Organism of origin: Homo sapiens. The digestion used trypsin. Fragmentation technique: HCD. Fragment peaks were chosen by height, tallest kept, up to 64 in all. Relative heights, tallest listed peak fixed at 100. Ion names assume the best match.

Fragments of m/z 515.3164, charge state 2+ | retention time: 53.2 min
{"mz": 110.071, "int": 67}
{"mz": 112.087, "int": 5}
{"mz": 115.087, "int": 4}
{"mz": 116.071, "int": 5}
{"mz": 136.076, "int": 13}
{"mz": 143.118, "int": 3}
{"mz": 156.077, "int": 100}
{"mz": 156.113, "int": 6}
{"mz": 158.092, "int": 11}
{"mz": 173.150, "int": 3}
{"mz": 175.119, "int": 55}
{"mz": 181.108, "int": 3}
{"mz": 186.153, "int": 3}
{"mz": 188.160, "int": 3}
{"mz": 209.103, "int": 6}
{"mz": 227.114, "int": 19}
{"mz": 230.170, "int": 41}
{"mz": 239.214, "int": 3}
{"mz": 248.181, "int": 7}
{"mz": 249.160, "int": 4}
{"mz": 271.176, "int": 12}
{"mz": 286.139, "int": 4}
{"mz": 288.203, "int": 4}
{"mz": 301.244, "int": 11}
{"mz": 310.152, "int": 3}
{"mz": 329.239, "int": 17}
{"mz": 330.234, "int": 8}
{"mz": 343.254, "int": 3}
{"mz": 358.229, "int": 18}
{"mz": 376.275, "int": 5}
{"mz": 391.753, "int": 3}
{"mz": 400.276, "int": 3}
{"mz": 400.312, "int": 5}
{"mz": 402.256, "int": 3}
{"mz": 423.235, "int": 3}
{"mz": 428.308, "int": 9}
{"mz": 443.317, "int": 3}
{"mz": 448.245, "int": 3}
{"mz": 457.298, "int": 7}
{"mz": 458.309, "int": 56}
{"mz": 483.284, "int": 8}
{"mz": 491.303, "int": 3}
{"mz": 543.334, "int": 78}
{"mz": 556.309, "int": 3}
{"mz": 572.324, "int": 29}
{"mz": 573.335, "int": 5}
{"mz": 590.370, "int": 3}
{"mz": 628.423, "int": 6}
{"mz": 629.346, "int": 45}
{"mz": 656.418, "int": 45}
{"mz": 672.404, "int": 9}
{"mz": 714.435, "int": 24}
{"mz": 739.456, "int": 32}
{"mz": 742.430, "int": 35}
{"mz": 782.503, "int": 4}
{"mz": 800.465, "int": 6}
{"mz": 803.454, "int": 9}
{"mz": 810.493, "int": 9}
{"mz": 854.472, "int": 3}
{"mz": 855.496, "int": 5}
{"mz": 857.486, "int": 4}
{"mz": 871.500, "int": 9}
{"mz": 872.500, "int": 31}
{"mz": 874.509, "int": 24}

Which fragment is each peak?
| m/z | ion |
|---|---|
| 112.087 | Imm-R-NH3 |
| 158.092 | y1-NH3 |
| 175.119 | y1 |
| 230.170 | intact tag |
| 271.176 | y2-NH3 |
| 286.139 | internal-DGL |
| 288.203 | y2 |
| 330.234 | a1 |
| 358.229 | b1 |
| 457.298 | b2 |
| 458.309 | y4 |
| 556.309 | y5-NH3 |
| 572.324 | b3 |
| 573.335 | y5 |
| 629.346 | b4 |
| 672.404 | y6 |
| 714.435 | a5 |
| 742.430 | b5 |

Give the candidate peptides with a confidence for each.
{"[TMT6plex]-QVDGLIR": "98%"}

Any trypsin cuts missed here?
No, none.